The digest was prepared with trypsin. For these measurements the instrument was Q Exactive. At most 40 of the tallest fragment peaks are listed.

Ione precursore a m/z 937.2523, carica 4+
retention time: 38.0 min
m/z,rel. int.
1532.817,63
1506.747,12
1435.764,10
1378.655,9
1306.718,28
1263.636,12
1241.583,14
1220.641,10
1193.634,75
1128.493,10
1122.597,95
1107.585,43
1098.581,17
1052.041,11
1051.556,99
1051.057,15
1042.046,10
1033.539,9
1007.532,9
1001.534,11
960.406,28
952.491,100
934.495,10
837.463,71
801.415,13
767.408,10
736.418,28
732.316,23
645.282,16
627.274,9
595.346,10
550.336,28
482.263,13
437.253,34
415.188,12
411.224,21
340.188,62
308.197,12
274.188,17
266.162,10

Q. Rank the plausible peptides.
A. {"GTNDKESPMPAIHKPPISLSLPELAAVDTWLYVR": "99%"}

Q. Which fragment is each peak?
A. 952.491 is y7, 1051.556 is y8, 1122.597 is y9, 1193.634 is y10, 837.463 is y6, 1532.817 is y13, 340.188 is internal LPE, 1107.585 is b21²⁺, 437.253 is y3, 550.336 is y4, 736.418 is y5, 1306.718 is y11, 960.406 is b9, 732.316 is b7, 411.224 is internal PELA, 274.188 is y2, 1098.581 is b21-H2O²⁺, 645.282 is b6, 1051.057 is b20²⁺, 1241.583 is b12, 482.263 is internal PELAA, 415.188 is b8²⁺, 1506.747 is b14, 308.197 is internal PPI, 1435.764 is y12, 1042.046 is b20-H2O²⁺, 1220.641 is b23²⁺, 1128.493 is b11, 266.162 is internal HK, 595.346 is internal PPISLS, 1378.655 is b13, 1033.539 is y8-H2O, 1007.532 is b19²⁺, 627.274 is b6-H2O

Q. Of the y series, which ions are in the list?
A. y2, y3, y4, y5, y6, y7, y8, y9, y10, y11, y12 and y13.

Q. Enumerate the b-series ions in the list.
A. b6, b7, b8, b9, b11, b12, b13, b14, b19, b20, b21 and b23.

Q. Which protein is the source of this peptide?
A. Putative dihem cytochrome c (NITMOv2_3642, A0A0K2GGR8), residues 249 to 282.

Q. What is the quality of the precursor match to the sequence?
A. The calculated m/z is 937.2460, so the error is +6.7 ppm.